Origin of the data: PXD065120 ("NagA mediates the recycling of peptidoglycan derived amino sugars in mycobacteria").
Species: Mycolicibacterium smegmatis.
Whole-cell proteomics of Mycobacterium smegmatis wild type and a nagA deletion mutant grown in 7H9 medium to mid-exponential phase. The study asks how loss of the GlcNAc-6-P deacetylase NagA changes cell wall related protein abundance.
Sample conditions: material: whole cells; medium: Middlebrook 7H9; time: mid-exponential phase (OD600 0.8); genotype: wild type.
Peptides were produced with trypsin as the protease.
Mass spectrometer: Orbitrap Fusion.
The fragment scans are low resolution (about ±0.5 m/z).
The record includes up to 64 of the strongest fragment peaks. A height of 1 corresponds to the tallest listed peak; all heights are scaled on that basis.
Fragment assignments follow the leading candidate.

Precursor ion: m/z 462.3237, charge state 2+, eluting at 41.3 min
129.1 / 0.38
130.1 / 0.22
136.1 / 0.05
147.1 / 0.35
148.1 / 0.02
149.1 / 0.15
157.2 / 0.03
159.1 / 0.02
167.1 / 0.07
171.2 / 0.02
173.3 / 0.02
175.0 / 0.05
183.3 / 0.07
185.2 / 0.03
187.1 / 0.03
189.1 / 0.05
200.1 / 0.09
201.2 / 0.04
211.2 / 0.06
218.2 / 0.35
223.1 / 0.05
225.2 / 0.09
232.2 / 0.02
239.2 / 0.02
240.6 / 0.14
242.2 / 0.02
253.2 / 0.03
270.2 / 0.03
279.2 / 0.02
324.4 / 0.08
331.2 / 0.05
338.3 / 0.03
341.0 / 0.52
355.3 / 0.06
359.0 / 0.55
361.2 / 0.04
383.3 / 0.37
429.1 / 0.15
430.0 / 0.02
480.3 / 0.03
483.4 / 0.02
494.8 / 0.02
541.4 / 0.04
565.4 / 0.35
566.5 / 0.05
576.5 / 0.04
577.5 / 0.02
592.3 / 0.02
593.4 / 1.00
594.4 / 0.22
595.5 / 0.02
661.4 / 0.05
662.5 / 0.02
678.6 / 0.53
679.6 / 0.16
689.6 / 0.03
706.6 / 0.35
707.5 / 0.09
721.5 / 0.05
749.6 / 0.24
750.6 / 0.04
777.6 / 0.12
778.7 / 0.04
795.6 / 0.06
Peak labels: 147.1 is y1 +K | 218.2 is y2 +A | 331.2 is y3 +I | 541.4 is y5 +PL | 270.2 is b2 +RL | 383.3 is b3 +L | 480.3 is b4 +P | 240.6 is b4++ | 593.4 is b5 +L | 706.6 is b6 +I | 777.6 is b7 +A | 200.1 is y2-H2O | 253.2 is b2-NH3 | 576.5 is b5-NH3 | 689.6 is b6-NH3 | 129.1 is a1 | 242.2 is a2 | 355.3 is a3 | 749.6 is a7 or y7-H2O | 577.5 is b5-NH3 iso1 | 594.4 is b5 iso1 | 707.5 is b6 iso1 | 778.7 is b7 iso1
Putative peptide: RLLPLIAK - confident
Mods: none
Monoisotopic mass: 922.6328 Da
Precursor error: +0.1 ppm
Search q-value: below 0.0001
Protein: acyl-CoA oxidase (MSMEG_4474, A0R0Q9)
Residues: 330-337
Species: Mycolicibacterium smegmatis
Residues the ladder does not order: R1-L2